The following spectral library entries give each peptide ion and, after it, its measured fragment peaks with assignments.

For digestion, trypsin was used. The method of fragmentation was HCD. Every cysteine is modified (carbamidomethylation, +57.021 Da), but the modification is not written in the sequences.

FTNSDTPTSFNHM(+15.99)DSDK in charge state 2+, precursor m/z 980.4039
	120.081 ; intensité 39 = immonium F
	130.087 ; intensité 5 = y1-NH3
	146.957 ; intensité 5
	147.113 ; intensité 8 = y1
	176.107 ; intensité 18
	202.082 ; intensité 25 = NS internal
	214.656 ; intensité 14
	214.674 ; intensité 100
	214.686 ; intensité 57
	214.696 ; intensité 39
	214.706 ; intensité 11
	221.129 ; intensité 27 = a2
	231.114 ; intensité 20 = b2-H2O
	249.124 ; intensité 27 = b2
	262.140 ; intensité 9 = y2
	303.681 ; intensité 14
	304.114 ; intensité 8 = SDT internal
	317.110 ; intensité 8 = NSD internal
	345.156 ; intensité 18 = b3-H2O
	349.172 ; intensité 19 = y3
	400.148 ; intensité 6
	405.179 ; intensité 7
	418.157 ; intensité 20 = TNSD internal
	432.190 ; intensité 6 = b4-H2O
	464.199 ; intensité 9 = y4
	565.225 ; intensité 11 = b5
	611.232 ; intensité 6 = y5
	648.264 ; intensité 8 = b6-H2O
	684.305 ; intensité 9
	748.292 ; intensité 23 = y6
	798.344 ; intensité 8 = y7-CH4SO
	882.366 ; intensité 6
	1096.435 ; intensité 10 = y9
	1212.531 ; intensité 6
	1213.520 ; intensité 6
	1230.540 ; intensité 62 = y11-CH4SO
	1294.539 ; intensité 51 = y11
	1331.587 ; intensité 9 = y12-CH4SO
	1395.585 ; intensité 7 = y12
Confidence in the match: near certain

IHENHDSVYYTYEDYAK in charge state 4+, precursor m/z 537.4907
	107.050 ; intensité 3
	110.072 ; intensité 8 = immonium H
	119.050 ; intensité 9
	129.103 ; intensité 7 = y1-H2O
	130.087 ; intensité 4 = y1-NH3
	136.076 ; intensité 100 = immonium Y
	147.113 ; intensité 7 = y1
	166.062 ; intensité 5
	175.120 ; intensité 15
	185.166 ; intensité 3
	192.077 ; intensité 5
	200.104 ; intensité 4
	209.104 ; intensité 17
	212.932 ; intensité 4
	212.950 ; intensité 12
	212.961 ; intensité 6
	213.161 ; intensité 3
	218.151 ; intensité 9 = y2
	228.651 ; intensité 3
	237.124 ; intensité 5 = YT-CO internal
	245.078 ; intensité 3 = ED internal
	251.103 ; intensité 3
	251.151 ; intensité 4 = b2
	265.119 ; intensité 5 = YT internal
	293.114 ; intensité 3 = YE internal
	308.172 ; intensité 19
	321.157 ; intensité 11
	359.241 ; intensité 3
	360.639 ; intensité 4
	373.665 ; intensité 7 = b6++
	381.215 ; intensité 10 = y3
	390.130 ; intensité 3 = YED-H2O internal
	394.676 ; intensité 3 = y6++
	408.141 ; intensité 9 = YED internal
	408.176 ; intensité 10 = b7-H2O++
	410.173 ; intensité 5
	417.181 ; intensité 16 = b7++
	421.257 ; intensité 12
	443.713 ; intensité 3
	452.719 ; intensité 10
	456.294 ; intensité 52
	457.711 ; intensité 9 = b8-H2O++
	466.716 ; intensité 10 = b8++
	496.241 ; intensité 10 = y4
	520.255 ; intensité 3
	520.326 ; intensité 13
	534.250 ; intensité 4
	548.247 ; intensité 7 = b9++
	571.323 ; intensité 3
	607.273 ; intensité 4 = y5-H2O
	625.285 ; intensité 17 = y5
	704.382 ; intensité 6
	739.401 ; intensité 5
	739.901 ; intensité 12
	788.348 ; intensité 14 = y6
	815.348 ; intensité 4 = b7-H2O
	833.354 ; intensité 4 = b7
	889.397 ; intensité 4 = y7
	914.414 ; intensité 6 = b8-H2O
	932.425 ; intensité 12 = b8
	951.466 ; intensité 4
	1022.505 ; intensité 7
	1023.507 ; intensité 8
	1095.487 ; intensité 7 = b9
Confidence in the match: near certain